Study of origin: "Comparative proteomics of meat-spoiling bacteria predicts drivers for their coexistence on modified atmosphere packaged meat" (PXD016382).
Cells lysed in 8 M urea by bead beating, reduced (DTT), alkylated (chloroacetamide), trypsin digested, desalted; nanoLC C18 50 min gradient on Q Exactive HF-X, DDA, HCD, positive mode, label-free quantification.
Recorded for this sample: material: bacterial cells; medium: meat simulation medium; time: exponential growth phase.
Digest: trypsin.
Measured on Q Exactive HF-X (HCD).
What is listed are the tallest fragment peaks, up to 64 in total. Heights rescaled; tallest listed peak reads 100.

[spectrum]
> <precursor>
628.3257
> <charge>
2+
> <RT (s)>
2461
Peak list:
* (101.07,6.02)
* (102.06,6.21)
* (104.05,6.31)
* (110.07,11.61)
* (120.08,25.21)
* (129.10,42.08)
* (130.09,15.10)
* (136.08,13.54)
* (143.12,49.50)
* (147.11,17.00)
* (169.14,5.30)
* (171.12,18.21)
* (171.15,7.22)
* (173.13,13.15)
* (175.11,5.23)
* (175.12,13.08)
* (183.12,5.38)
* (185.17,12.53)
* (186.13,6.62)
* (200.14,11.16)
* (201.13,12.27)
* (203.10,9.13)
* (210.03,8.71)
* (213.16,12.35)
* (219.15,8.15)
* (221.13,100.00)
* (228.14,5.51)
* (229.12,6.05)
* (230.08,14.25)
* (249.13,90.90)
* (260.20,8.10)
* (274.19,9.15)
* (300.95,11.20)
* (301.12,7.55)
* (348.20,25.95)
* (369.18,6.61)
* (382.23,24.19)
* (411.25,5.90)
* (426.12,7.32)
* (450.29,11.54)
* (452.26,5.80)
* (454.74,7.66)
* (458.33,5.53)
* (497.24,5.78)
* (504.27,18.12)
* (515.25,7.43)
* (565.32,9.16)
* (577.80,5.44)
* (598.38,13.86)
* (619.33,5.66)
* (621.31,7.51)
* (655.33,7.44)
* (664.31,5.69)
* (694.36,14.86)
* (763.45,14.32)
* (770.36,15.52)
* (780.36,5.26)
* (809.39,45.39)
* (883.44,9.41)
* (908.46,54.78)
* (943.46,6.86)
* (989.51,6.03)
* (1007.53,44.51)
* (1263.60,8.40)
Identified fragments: y1 = 147.11 | y3 = 450.29 | y4 = 565.32 | y5 = 694.36 | y6 = 809.39 | y7 = 908.46 | y7(2+) = 454.74 | y8 = 1007.53 | y8(2+) = 504.27 | y9(2+) = 577.80 | b2 = 249.13 | b3 = 348.20 | y1-H2O = 129.10 | y1-NH3 = 130.09 | a2 = 221.13 | E immonium = 102.06 | F immonium = 120.08
First choice: TFVVDEDRFK
Estimated confidence: 0.99
Modifications: none
Chemical formula: C57H86N14O18
Precursor error: +9.9 ppm
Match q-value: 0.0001
Order not shown by the fragments: R8-F9
Apparently also in the isolation window: AVDNASIDGDKVPEAM[+15.9949]IDEDVHR, charge 4, m/z 628.80; its peaks: b2 = 171.12 | y3 = 411.25 | y5 = 655.33 | y6 = 770.36 | y7 = 883.44